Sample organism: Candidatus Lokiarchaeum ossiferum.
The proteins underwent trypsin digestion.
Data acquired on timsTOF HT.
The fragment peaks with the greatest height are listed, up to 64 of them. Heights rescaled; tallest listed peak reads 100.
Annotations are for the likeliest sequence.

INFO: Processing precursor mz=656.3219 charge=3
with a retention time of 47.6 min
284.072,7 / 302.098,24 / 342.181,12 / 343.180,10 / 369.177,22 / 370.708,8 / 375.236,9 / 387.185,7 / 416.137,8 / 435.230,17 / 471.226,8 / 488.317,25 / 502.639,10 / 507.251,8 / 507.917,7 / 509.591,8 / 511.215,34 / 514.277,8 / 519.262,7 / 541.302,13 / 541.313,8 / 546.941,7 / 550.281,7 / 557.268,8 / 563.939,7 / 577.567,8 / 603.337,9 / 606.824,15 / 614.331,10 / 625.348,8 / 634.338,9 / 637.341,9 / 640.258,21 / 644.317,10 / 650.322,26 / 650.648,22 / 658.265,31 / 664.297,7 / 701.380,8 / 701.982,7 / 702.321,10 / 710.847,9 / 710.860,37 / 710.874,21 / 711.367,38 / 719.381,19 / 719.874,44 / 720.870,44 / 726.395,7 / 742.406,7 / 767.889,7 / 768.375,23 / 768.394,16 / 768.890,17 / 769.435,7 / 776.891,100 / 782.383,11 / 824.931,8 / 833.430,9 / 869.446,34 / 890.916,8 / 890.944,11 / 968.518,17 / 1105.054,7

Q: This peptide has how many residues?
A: 17 residues in total.

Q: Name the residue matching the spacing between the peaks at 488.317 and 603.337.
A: The residue mass of aspartate (D) is 115.027, which matches the gap of 115.020.

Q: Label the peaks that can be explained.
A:
- 375.236: y3 +SIR
- 488.317: y4 +L
- 603.337: y5 +D
- 370.708: y6²⁺ +H
- 869.446: y7 +E
- 435.230: y7²⁺
- 968.518: y8 +V
- 541.302: y9²⁺ +L
- 606.824: y10²⁺ +M
- 719.874: y12²⁺ +EP
- 776.891: y13²⁺ +N
- 833.430: y14²⁺ +L
- 890.944: y15²⁺ +D
- 302.098: b3 +EGD
- 658.265: b6 +LNE
- 710.860: y12-H2O²⁺
- 711.367: y12-NH3²⁺
- 767.889: y13-H2O²⁺
- 768.375: y13-NH3²⁺
- 824.931: y14-NH3²⁺
- 511.215: b5-H2O
- 640.258: b6-H2O
- 650.322: parent-H2O³⁺
- 650.648: parent-NH3³⁺
- 471.226: int EPML

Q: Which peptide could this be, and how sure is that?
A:
1. EGDLNEPMLVEHDLSIR 0.99

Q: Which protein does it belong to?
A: 3-ketoacyl-CoA thiolase (NEF87_001314, A0ABY6HRC0), residues 224 to 240.

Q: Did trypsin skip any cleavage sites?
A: The peptide contains none.